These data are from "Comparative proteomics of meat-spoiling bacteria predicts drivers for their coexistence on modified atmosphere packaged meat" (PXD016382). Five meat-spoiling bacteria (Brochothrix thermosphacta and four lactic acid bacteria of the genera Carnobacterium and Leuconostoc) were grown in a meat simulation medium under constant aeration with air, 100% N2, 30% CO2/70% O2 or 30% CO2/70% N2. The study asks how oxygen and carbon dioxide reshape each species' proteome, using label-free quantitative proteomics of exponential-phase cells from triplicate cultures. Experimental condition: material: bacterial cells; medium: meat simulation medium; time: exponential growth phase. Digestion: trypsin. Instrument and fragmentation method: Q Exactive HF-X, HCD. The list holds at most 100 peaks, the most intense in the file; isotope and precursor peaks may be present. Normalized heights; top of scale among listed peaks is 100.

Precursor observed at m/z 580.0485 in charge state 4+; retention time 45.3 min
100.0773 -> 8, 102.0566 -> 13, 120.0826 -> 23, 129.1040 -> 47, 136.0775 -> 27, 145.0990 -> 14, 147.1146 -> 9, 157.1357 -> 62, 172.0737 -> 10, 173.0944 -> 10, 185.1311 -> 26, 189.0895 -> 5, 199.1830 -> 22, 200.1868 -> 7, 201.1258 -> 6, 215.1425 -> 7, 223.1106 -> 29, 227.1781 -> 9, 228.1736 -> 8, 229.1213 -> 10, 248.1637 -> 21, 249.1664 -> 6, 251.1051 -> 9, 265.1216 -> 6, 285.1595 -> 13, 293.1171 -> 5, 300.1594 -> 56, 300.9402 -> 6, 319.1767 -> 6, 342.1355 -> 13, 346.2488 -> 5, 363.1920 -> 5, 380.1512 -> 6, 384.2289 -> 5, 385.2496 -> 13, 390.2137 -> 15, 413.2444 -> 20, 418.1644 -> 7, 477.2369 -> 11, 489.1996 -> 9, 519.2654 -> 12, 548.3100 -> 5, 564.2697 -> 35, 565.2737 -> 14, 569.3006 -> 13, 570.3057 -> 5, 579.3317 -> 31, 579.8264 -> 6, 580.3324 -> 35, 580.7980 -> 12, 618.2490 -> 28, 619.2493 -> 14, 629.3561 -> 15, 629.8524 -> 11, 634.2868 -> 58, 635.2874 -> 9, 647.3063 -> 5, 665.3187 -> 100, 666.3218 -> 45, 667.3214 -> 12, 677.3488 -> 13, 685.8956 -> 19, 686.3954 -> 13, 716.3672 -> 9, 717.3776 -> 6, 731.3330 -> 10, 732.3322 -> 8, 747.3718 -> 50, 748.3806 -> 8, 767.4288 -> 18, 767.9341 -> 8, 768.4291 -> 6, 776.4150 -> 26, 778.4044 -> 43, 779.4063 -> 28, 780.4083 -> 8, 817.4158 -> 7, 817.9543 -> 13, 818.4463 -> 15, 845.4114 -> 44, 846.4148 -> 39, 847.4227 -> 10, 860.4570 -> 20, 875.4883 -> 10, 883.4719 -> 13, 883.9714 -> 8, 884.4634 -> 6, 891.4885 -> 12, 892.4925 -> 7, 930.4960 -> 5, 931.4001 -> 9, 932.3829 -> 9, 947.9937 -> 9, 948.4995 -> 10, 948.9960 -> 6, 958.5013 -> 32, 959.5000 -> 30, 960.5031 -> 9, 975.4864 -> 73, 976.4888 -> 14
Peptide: ATSYEMTYIVRPDLESDAKK (90%)
PTMs: none
Precursor error: +14.7 ppm
Intensity explained: 17%
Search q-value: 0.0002
Neutral mass: 2316.165 Da
Order not shown by the fragments: A1-T2, S3-Y4, V10-L14, S16-D17, A18-K19
Matched peaks:
102.0566	imm E
129.1040	y1-H2O
136.0775	imm Y
145.0990	a2
147.1146	y1
173.0944	b2
346.2488	y3
548.3100	y5
629.3561	y11++
629.8524	y11++ iso1
677.3488	y6
685.8956	y12++
686.3954	y12++ iso1
767.4288	y13++
767.9341	y13++ iso1
768.4291	y13++ iso2
817.9543	y14++
883.4719	y15++
883.9714	y15++ iso1
947.9937	y16++
948.4995	y16++ iso1
948.9960	y16++ iso2
Looks chimeric with: KVPEDFEIITSNDTK [z=3] - b2 228.1736, y2 248.1637, y3 363.1920, y4 477.2369, y5 564.2697, b5 569.3006, y6 665.3187, b6 716.3672, y7 778.4044, b7 845.4114, y8 891.4885, b8 958.5013